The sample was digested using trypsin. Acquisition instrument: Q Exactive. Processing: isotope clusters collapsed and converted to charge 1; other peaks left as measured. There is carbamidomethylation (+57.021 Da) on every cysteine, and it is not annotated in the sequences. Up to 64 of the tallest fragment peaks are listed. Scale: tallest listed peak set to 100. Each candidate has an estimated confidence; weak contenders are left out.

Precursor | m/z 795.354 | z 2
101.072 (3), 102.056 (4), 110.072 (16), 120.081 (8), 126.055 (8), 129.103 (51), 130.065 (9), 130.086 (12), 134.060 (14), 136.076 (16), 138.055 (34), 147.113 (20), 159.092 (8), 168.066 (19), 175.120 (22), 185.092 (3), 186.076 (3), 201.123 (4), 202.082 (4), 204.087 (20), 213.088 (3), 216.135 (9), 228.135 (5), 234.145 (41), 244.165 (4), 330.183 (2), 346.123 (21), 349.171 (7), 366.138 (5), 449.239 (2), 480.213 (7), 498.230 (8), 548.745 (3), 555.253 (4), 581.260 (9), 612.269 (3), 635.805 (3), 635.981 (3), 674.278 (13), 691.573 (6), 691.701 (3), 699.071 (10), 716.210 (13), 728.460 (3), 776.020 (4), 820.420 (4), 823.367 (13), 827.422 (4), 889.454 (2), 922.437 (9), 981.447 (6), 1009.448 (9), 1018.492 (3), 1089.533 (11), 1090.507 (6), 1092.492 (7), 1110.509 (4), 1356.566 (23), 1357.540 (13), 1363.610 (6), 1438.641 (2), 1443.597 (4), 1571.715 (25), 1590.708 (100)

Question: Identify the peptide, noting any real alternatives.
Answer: (-17.03)-QRTEGGPNWTMDSK, very high, 99%

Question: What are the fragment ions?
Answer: y1-18 (129.103), y2 (234.145), b12 (1356.566), y1 (147.113), b8 (823.367), y1-17 (130.086), y2-18 (216.135), b9 (1009.448), y5 (581.260), b4 (498.230), immonium W (159.092), y3 (349.171), y4 (480.213), b5 (555.253), immonium E (102.056), b13 (1443.597), immonium Q (101.072), b6 (612.269)

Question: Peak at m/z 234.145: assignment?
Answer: At m/z 234.145: y2, corresponding to the last 2 residues (SK), charge 1+.

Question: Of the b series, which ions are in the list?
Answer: b4, b5, b6, b8, b9, b12 and b13.

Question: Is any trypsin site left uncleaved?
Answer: 1; cleavage was missed after R2.